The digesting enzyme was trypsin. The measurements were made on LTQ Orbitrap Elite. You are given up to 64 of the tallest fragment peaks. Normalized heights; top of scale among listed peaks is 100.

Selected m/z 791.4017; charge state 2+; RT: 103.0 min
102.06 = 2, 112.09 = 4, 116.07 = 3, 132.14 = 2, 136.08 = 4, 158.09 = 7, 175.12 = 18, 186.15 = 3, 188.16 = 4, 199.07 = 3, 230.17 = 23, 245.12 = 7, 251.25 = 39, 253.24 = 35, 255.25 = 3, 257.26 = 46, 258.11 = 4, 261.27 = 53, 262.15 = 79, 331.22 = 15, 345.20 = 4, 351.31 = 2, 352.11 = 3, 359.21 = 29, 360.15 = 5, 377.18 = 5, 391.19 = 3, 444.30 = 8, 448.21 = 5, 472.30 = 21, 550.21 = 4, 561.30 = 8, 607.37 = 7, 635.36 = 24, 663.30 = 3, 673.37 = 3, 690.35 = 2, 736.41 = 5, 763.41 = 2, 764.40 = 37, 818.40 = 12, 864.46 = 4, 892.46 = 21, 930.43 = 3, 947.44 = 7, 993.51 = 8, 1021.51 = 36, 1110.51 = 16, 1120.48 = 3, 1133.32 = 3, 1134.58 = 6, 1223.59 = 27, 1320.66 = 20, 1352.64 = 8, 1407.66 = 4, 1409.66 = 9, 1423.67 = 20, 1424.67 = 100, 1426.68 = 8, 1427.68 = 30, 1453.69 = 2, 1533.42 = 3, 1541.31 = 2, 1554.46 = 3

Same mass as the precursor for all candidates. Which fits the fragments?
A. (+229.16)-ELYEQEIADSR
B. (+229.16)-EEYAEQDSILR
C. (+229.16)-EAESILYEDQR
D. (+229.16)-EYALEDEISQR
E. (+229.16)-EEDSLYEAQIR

A. In terms of matched b and y ions, the counts are 18 for A, 4 for B, 4 for C, 4 for D and 4 for E.

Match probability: 99%
Peak identities:
| m/z | ion |
|---|---|
| 175.12 | y1+ |
| 262.15 | y2+ |
| 377.18 | y3+ |
| 448.21 | y4+ |
| 561.30 | y5+ |
| 690.35 | y6+ |
| 818.40 | y7+ |
| 947.44 | y8+ |
| 1110.51 | y9+ |
| 1223.59 | y10+ |
| 359.21 | b1+ |
| 472.30 | b2+ |
| 635.36 | b3+ |
| 764.40 | b4+ |
| 892.46 | b5+ |
| 1021.51 | b6+ |
| 1134.58 | b7+ |
| 1320.66 | b9+ |
| 158.09 | y1-NH3+ |
| 245.12 | y2-NH3+ |
| 360.15 | y3-NH3+ |
| 930.43 | y8-NH3+ |
| 331.22 | a1+ |
| 444.30 | a2+ |
| 607.37 | a3+ |
| 736.41 | a4+ |
| 864.46 | a5+ |
| 993.51 | a6+ |
| 258.11 | int. EQ |
| 550.21 | int. YEQE |
| 102.06 | immonium E |
| 112.09 | immonium R-NH3 |
| 136.08 | immonium Y |
| 230.17 | tag ion |